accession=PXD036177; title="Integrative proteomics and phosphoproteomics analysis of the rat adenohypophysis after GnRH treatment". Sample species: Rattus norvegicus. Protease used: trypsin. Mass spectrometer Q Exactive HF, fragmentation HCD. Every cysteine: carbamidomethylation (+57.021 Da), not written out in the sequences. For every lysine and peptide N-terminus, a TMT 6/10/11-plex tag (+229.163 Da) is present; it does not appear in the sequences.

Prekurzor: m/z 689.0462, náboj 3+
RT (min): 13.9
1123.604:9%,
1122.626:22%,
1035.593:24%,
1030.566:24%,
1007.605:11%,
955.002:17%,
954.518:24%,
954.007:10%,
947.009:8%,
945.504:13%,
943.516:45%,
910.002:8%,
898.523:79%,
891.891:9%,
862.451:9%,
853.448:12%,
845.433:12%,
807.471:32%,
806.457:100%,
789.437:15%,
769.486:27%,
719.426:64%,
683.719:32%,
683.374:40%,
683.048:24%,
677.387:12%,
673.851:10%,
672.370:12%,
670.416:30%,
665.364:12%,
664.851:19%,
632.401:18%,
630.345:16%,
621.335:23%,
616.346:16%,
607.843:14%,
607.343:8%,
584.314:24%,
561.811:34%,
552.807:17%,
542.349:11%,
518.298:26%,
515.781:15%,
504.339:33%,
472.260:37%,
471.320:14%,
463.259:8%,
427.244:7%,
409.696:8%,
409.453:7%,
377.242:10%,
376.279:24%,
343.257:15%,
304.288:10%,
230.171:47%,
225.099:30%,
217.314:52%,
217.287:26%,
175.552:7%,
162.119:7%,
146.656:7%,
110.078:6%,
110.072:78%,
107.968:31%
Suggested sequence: LQAQVEHSHSSQQK (very high)
PTMs: only the fixed ones
Monoisotopic mass: 2064.1118 Da
Explained intensity: 70%
Cleavages seen: 13 of 13
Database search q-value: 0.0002
Neutral mass: 2064.117 Da
Stretches of unproven order: none
Peak assignments: 376.28: y1 +K, 504.34: y2 +Q, 632.40: y3 +Q, 719.43: y4 +S, 806.46: y5 +S, 943.52: y6 +H, 472.26: y6^2, 1030.57: y7 +S, 515.78: y7^2, 584.31: y8^2 +H, 343.26: b1 +L, 471.32: b2 +Q, 542.35: b3 +A, 670.42: b4 +Q, 769.49: b5 +V, 898.52: b6 +E, 1035.59: b7 +H, 518.30: b7^2, 1122.63: b8 +S, 561.81: b8^2, 630.35: b9^2 +H, 673.85: b10^2 +S, 845.43: b13^2 +SQQ, 789.44: y5-NH3, 463.26: y6-H2O^2, 853.45: y13-NH3^2, 552.81: b8-H2O^2, 621.34: b9-H2O^2, 664.85: b10-H2O^2, 683.05: precursor-H2O^3, 683.37: precursor-NH3^3, 225.10: int HS, 110.07: imm(H), 230.17: cleaved tag